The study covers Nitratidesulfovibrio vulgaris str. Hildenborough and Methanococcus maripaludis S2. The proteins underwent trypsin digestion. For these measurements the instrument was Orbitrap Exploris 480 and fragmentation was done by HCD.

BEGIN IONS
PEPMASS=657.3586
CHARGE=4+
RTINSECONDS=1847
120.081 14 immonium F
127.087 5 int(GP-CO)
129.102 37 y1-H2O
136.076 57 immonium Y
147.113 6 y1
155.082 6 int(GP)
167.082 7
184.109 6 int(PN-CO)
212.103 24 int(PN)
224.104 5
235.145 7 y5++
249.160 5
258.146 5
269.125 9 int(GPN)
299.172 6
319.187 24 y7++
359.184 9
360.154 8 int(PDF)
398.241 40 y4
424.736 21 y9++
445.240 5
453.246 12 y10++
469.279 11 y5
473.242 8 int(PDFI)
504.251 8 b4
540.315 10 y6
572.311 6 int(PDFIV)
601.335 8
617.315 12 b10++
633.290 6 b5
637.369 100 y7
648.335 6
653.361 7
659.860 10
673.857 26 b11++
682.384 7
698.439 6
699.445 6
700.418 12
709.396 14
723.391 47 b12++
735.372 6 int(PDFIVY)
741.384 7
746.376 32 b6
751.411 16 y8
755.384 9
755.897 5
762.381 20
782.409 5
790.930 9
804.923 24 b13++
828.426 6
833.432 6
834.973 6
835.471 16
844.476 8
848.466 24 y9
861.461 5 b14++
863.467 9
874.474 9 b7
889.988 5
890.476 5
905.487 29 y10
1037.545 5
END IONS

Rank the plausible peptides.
{"KM[+15.9949]VEEIKPDFIVYIGPNPAAPGPK": "99%"}

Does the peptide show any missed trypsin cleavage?
Uncut after K1; total 1.